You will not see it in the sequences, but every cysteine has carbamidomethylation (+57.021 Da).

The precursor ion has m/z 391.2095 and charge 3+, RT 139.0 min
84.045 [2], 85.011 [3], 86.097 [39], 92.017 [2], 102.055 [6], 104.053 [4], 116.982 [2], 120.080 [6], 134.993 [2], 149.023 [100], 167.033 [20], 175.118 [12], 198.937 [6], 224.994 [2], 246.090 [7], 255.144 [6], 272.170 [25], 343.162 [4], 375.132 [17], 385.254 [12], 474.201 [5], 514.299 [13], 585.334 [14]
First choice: MNEVLAEIPR
Assignment confidence: 0.99
Modifications: none
Molecular formula: C50H86N14O16S
Monoisotopic mass: 1170.6067 Da
Error: -0.0 ppm
Intensity explained: 53%
Bond coverage: 8 of 9
Protein: Pyruvate carboxylase subunit B (pycB, Q88C37)
Observed mass: 1170.607 Da
Labelled peaks: y1 175.118, y2 272.170, y3 385.254, y4 514.299, y5 585.334, b2 246.090, b3 375.132, b4 474.201, y2-NH3 255.144, NEV internal 343.162, Imm-E-H2O 84.045, Imm-L/I 86.097, Imm-E 102.055, Imm-M 104.053

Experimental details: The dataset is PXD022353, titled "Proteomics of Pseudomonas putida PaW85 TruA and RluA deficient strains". Source organism: Pseudomonas putida KT2440. The sample: strain: PaW85 (KT2440 isogenic); material: whole cells; genotype: wild type; medium: M9 glucose + casamino acids; time: mid-log phase. Cleaved with trypsin. The instrument used was LTQ Orbitrap XL.